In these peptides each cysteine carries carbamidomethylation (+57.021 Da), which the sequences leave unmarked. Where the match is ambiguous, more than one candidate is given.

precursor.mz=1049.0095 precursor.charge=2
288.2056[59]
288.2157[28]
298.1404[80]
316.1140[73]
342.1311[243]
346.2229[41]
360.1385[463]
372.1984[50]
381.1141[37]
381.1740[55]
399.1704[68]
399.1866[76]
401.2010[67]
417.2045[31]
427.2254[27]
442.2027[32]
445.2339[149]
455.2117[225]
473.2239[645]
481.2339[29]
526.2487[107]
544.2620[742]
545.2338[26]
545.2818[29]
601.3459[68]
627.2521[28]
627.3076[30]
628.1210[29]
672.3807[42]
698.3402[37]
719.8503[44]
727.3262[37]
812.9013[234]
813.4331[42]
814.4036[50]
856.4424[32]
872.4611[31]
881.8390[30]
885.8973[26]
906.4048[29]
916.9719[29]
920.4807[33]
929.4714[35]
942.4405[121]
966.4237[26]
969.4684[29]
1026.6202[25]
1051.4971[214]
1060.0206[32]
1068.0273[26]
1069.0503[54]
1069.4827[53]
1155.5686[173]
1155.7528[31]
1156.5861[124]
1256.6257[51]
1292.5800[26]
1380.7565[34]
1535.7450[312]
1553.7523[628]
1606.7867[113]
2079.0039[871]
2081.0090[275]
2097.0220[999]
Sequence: [Acetyl]-TDTIAPEATPEGAEAGQAGIR (prob. 0.99)
Modifications: acetylation on the N-terminus
Elemental formula: C87H141N25O35
Monoisotopic mass: 2096.0022 Da
Precursor error: +1.1 ppm
Bond coverage: 10 of 20
Protein's organism: Caulobacter vibrioides
Measured neutral mass: 2096.004 Da
Order not shown by the fragments: T1-T3, P6-A8, P10-E11, A13-E14, G16-G19, I20-R21
Annotated peaks:
y2: 288.2056
internal APE: 298.1404
b3-H2O: 342.1311
b3: 360.1385
internal PEAT: 399.1866
internal DTIA: 401.2010
b4-H2O: 455.2117
b4: 473.2239
b5-H2O: 526.2487
b5: 544.2620
y6: 601.3459
y7: 672.3807
y15-H2O^2+: 719.8503
y17^2+: 812.9013
y9: 872.4611
y10: 929.4714
b9: 942.4405
y12: 1155.5686
y13: 1256.6257
y16-H2O: 1535.7450
y16: 1553.7523
y17-H2O: 1606.7867
prec: 2097.0220

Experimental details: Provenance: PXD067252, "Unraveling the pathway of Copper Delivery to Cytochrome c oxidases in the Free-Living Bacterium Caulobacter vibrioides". The sample material stems from Caulobacter vibrioides NA1000. Digestion enzyme: trypsin. Data were collected on timsTOF Pro.